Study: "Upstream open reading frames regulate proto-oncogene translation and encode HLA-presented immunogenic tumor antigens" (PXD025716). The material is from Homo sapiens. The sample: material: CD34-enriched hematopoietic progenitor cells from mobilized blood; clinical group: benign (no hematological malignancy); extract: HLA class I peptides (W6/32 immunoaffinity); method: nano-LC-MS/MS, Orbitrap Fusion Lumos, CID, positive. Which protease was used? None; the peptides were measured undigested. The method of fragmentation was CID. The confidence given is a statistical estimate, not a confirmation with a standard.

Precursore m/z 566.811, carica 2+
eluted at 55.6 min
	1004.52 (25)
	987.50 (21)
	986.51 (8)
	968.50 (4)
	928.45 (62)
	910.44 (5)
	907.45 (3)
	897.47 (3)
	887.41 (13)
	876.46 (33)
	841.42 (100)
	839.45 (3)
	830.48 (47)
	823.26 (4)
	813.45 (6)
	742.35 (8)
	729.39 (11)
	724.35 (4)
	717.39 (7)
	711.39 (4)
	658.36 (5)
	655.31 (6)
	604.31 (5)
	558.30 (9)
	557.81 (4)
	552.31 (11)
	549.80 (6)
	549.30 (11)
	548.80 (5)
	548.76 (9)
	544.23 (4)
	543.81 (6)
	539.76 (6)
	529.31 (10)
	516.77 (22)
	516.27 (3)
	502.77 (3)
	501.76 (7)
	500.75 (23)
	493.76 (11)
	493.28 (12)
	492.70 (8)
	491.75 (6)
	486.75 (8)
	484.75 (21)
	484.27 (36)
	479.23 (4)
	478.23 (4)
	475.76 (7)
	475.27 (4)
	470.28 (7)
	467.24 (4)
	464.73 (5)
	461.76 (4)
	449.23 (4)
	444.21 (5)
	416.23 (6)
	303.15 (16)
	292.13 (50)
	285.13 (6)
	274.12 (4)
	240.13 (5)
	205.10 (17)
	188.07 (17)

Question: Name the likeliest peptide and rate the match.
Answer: KQFAEILHF
Assignment confidence: 99%

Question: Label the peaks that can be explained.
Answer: 240.13 b_2-NH3, 285.13 y_2-H2O, 303.15 y_2, 416.23 y_3, 475.27 b_4, 475.76 b_8-NH3++, 484.27 b_8++, 493.28 internal EILH, 493.76 y_8-H2O++, 529.31 y_4, 557.81 parent-H2O++, 558.30 parent-NH3++, 604.31 b_5, 658.36 y_5, 711.39 y_6-H2O, 717.39 b_6, 729.39 y_6, 813.45 b_7-NH3, 830.48 b_7, 876.46 y_7, 986.51 y_8-H2O, 987.50 y_8-NH3, 1004.52 y_8

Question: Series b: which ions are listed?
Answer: b4, b5, b6, b7 and b8.

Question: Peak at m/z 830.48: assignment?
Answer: m/z 830.48 represents b_7, namely the first 7 residues (KQFAEIL), charge 1+.

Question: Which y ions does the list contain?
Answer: y2, y3, y4, y5, y6, y7 and y8.

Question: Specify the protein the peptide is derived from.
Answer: CYFIP-related Rac1 interactor B (CYRIB, Q9NUQ9), residues 130 to 138.